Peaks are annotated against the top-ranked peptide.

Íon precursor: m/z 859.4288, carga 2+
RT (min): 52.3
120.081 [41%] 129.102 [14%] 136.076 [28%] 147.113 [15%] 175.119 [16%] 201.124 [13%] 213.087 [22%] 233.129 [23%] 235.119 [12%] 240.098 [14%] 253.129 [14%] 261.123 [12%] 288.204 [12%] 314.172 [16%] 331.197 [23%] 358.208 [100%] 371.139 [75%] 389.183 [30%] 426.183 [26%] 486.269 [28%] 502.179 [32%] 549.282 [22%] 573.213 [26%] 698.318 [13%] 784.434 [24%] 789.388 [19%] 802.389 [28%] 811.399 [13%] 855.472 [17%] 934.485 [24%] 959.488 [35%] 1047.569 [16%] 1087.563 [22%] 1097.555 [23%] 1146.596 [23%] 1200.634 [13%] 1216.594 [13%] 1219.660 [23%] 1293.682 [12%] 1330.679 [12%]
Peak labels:
120.081	immonium F
175.119	y1+
789.388	y7+
959.488	y9+
1087.563	y10+
1200.634	y11+
Candidate: ASFPDLQGIDVQGNTR
Match confidence: 0.90
Close rivals: PYQLEYLLHDDPSK, probability 0.05
Mods: none; Calculated monoisotopic mass: 1716.8431 Da; Error: -0.0 ppm; Matched intensity: 16%; Backbone bonds with an ion: 5 of 15; Precursor neutral mass: 1716.843 Da

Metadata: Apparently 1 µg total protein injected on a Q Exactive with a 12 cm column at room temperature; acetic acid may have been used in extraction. Cleaved with trypsin. Fragmentation: HCD.